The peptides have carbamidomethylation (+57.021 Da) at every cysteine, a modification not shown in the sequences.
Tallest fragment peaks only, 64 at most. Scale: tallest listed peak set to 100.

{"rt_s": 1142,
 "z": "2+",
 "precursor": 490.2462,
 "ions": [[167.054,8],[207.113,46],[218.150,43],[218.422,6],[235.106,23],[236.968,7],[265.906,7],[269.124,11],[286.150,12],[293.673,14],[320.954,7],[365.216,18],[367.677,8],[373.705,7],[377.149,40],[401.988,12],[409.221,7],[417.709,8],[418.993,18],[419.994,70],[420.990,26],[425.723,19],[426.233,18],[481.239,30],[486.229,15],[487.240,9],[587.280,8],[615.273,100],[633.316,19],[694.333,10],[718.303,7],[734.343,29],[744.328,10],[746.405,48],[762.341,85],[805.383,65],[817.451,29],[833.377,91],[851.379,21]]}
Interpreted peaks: y2 218.150, b4-NH3++ 235.106, b2-NH3 269.124, b2 286.150, y3 365.216, y7++ 425.723, p-H2O++ 481.239, b4 486.229, a5 587.280, b5 615.273, y6 694.333, a6 734.343, b6-H2O 744.328, b6 762.341, a7 805.383, b7 833.377
Interpretation: ERAEEFAK (0.99)
Matched intensity: 56%
Bond coverage: 6 of 7
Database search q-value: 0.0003

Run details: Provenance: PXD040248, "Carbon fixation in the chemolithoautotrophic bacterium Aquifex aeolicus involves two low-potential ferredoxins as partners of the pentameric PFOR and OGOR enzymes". Derived from Aquifex aeolicus. Recorded for this sample: strain: VF5; material: cells; medium: SME mineral medium with thiosulfate under H2/CO2; time: late exponential phase; extract: total protein extract (5% SDS), S-Trap digestion. Digestion enzyme: trypsin. Spectra from Q Exactive, fragmentation method HCD.